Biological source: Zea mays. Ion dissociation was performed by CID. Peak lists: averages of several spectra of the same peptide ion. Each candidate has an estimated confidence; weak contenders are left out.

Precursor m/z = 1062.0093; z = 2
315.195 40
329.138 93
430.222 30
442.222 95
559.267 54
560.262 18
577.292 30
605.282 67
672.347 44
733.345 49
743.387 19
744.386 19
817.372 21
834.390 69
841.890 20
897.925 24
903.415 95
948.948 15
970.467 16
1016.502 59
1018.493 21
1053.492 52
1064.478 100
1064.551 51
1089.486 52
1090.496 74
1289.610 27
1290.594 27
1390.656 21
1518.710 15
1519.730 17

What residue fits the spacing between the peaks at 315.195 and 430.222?
Between the peaks lies a gap of 115.027, matching aspartate (D), for which the residue mass is 115.027.

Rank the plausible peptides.
NDVLYQTSLWC[+57.0215]ALEDPAK
Probability correct: 0.99
Next best: -

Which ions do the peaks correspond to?
m/z 315.195: y3
m/z 430.222: y4
m/z 559.267: y5
m/z 672.347: y6
m/z 743.387: y7
m/z 903.415: y8
m/z 1089.486: y9
m/z 1289.610: y11
m/z 1390.656: y12
m/z 1518.710: y13
m/z 897.925: y15^2
m/z 329.138: b3
m/z 442.222: b4
m/z 605.282: b5
m/z 733.345: b6
m/z 834.390: b7
m/z 817.372: b7-17
m/z 1016.502: b9-18
m/z 577.292: a5
m/z 1053.492: prec-17^2
m/z 560.262: y5 isotope
m/z 1290.594: y11 isotope
m/z 1519.730: y13 isotope

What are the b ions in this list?
b3, b4, b5, b6 and b7.

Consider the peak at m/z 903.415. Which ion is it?
m/z 903.415 is y8: the last 8 residues (CALEDPAK), charge 1+.

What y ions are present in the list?
y3, y4, y5, y6, y7, y8, y9, y11, y12, y13 and y15.